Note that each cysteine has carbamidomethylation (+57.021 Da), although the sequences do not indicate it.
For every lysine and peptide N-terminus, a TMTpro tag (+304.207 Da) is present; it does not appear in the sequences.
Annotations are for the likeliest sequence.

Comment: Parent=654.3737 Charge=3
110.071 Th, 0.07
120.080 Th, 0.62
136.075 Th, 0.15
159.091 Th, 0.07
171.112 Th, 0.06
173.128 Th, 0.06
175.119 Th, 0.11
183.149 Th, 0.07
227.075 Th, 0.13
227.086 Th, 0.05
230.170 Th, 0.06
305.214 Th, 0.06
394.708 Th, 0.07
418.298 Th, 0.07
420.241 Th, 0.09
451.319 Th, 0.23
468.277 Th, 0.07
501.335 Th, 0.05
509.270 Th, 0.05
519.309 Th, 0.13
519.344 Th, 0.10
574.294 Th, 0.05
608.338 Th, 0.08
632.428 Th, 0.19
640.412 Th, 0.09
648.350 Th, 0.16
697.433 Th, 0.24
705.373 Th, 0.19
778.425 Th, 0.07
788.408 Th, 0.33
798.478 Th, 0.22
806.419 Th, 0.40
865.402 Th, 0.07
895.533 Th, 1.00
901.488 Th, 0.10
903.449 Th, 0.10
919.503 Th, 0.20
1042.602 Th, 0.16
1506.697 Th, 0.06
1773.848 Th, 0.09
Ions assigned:
| m/z | ion |
|---|---|
| 120.080 | immonium F |
| 171.112 | int. VA |
| 175.119 | y1+ |
| 305.214 | whole tag |
| 420.241 | b1+ |
| 519.309 | b2+ |
| 640.412 | y6+ |
| 648.350 | b3+ |
| 697.433 | y7+ |
| 705.373 | b4+ |
| 778.425 | a5+ |
| 788.408 | b5-H2O+ |
| 798.478 | y8+ |
| 806.419 | b5+ |
| 895.533 | y9+ |
| 901.488 | b6-H2O+ |
| 919.503 | b6+ |
| 1042.602 | y10+ |
Suggested sequence: DVEGTLFPTGPVVVAR
Probability: 0.99
PTMs: only the fixed ones
Molecular formula: C83[13C]7H146N20[15N]2O26
Calculated monoisotopic mass: 1960.0954 Da
Mass error: +2.0 ppm
Matched intensity: 69%
Backbone bonds with an ion: 11 of 15
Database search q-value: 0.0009
Observed mass: 1960.099 Da
Order taken from the database: P11-A15

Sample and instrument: The peptides result from digestion with trypsin. Source instrument: Orbitrap Exploris 480. Note that fragments of known charge are reported as if singly charged.